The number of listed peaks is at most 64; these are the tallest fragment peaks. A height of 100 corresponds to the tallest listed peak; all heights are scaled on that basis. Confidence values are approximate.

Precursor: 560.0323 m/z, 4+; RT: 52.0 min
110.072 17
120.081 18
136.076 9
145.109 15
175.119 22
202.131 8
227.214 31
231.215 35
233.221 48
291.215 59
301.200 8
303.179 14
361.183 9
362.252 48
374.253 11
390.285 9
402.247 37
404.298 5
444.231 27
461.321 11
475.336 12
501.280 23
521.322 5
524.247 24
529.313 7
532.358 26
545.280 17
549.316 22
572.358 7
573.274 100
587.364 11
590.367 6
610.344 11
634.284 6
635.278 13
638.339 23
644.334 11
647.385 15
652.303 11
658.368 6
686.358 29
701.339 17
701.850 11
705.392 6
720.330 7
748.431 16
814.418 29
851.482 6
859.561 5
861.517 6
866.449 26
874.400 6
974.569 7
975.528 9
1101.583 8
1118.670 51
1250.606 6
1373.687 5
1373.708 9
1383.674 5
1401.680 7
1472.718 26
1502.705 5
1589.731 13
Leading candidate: (+144.10)-SAVFVSHDREEALQYADR (high, 99%)
Formula: C94[13C]3H149N28[15N]O32 | Mass error: +0.3 ppm | Matched intensity: 28% | Bond coverage: 12 of 17 | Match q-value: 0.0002 | Species: Neisseria gonorrhoeae | Precursor neutral mass: 2236.100 Da
Peak assignments:
175.119,y1
361.183,y3
524.247,y4
652.303,y5
1250.606,y10
1502.705,y12
1589.731,y13
303.179,b2
402.247,b3
549.316,b4
1401.680,b11
701.339,b11++
1472.718,b12
635.278,y5-NH3
1383.674,b11-H2O
374.253,a3
521.322,a4
1373.687,a11
110.072,H immonium
120.081,F immonium
136.076,Y immonium
145.109,intact tag
Likely co-fragmented peptide: (+144.10)-GAGNEIQLTDGIAK(+144.10) (3+), giving y1 291.215, y2 362.252, b4 444.231, y3 475.336, y4 532.358, b5 573.274, y5 647.385, b6 686.358, y6 748.431, b7 814.418, y7 861.517

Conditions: The specimen is from Neisseria gonorrhoeae. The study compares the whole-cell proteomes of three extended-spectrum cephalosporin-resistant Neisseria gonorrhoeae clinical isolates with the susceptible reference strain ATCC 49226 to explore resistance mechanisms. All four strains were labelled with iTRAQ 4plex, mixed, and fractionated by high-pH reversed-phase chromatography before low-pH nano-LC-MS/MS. Cells grown 20 h on GC agar, lysed in urea/SDS with sonication, reduced, alkylated, acetone-precipitated, trypsin-digested, iTRAQ 4plex labelled and pooled; high-pH RP fractionation into 12 fractions; nano-LC C18 on Q Exactive. Recorded for this sample: material: cells; medium: GC agar; time: 20 h growth; extract: whole-cell lysate, tryptic peptides; itraq channels: reference strain ATCC 49226 (114) and three cephalosporin-resistant clinical isolates (115, 116, 117). Digestion of the proteins employed trypsin. Note that the instrument was Q Exactive.